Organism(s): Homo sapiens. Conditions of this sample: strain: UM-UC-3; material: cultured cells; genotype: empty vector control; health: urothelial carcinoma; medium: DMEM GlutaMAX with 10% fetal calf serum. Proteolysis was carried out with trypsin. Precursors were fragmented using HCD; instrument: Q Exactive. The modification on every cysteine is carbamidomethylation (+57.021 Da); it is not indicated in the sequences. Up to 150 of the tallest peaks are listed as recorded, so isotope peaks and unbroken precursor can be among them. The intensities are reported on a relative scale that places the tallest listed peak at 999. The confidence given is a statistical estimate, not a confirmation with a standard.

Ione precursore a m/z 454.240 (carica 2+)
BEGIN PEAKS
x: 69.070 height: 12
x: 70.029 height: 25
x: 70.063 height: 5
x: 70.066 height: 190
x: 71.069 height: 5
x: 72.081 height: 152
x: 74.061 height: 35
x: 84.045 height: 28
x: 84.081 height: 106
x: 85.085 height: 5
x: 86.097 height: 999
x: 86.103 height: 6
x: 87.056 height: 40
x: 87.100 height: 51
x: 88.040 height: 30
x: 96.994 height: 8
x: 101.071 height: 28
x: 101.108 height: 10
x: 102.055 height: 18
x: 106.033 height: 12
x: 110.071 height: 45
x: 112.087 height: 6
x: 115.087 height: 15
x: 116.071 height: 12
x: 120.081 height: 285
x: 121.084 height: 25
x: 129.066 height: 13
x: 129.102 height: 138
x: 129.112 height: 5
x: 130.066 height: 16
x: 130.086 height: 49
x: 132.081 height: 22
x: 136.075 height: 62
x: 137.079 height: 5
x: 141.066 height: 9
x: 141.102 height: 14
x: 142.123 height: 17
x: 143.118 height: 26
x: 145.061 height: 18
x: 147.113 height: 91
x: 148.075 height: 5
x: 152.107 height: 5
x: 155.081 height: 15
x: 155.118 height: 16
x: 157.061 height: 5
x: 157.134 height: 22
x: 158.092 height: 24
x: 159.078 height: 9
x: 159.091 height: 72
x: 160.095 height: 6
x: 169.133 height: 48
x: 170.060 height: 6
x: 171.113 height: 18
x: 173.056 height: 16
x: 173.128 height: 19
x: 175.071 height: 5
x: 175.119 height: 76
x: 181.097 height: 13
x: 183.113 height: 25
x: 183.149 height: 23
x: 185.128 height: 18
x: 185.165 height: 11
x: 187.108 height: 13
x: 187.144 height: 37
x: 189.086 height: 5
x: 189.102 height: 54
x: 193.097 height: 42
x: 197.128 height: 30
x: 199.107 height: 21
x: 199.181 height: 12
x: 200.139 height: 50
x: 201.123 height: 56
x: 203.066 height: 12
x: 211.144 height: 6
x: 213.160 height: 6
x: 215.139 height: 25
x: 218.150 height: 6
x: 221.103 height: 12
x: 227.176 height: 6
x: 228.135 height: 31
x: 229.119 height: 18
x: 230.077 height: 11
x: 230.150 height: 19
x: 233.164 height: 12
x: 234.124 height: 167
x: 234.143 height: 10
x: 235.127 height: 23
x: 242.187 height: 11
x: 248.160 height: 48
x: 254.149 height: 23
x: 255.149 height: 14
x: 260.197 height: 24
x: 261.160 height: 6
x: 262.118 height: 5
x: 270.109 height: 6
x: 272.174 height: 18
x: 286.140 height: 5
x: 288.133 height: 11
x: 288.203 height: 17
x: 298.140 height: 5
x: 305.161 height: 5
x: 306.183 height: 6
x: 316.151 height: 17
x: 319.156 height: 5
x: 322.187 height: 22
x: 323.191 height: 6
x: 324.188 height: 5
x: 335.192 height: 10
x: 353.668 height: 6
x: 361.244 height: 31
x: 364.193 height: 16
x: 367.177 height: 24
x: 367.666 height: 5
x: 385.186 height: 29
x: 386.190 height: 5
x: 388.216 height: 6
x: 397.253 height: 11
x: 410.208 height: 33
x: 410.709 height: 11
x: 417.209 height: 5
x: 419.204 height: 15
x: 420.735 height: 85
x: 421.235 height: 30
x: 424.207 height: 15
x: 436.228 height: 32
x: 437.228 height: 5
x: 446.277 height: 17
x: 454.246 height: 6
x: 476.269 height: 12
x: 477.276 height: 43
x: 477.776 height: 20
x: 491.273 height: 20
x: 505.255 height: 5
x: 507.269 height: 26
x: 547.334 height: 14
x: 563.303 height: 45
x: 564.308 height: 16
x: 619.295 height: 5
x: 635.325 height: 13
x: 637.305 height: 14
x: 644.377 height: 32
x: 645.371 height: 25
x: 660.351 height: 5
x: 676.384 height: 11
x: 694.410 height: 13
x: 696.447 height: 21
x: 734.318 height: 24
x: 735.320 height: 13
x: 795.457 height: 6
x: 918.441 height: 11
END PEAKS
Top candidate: SDITKDTK
ID confidence: good, 95%
Explained intensity: 34%; Organism: Homo sapiens; Neutral mass: 906.465 Da; Residues the ladder does not order: S1-D2, T4-D6
Peak assignments: 74.061 = T immonium | 84.081 = K-NH3 immonium | 85.085 = K-NH3 immonium isotope | 86.097 = L/I immonium | 87.100 = L/I immonium isotope | 88.040 = D immonium | 101.108 = K immonium | 129.102 = y1-H2O | 130.086 = y1-NH3 | 147.113 = y1 | 175.071 = a2 | 203.066 = b2 | 230.150 = y2-H2O | 248.160 = y2 | 298.140 = b3-H2O | 316.151 = b3